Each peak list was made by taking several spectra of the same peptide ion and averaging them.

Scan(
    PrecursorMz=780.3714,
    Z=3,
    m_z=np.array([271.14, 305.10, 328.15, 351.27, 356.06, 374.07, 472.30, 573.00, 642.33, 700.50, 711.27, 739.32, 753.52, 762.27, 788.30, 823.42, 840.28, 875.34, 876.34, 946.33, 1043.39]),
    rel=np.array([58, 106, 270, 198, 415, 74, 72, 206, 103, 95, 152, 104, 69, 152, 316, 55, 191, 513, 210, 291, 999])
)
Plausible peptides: {"AAAAAPAAGAVDEETPASSPPSDASK": "90%"}
Molecular formula: C97H155N27O40
Bond coverage: 8 of 25
Fragment ions: {"y11": 1043.39, "y9": 875.34, "b5": 356.06, "y8": 788.30, "y10": 946.33, "a5": 328.15, "y9 isotope": 876.34, "y12^2+": 573.00, "y7^2+": 351.27, "y3": 305.10}

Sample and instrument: The sample analysed here came from Zea mays. These are HCD spectra. Low-resolution MS/MS; allow 0.5 m/z on fragment masses.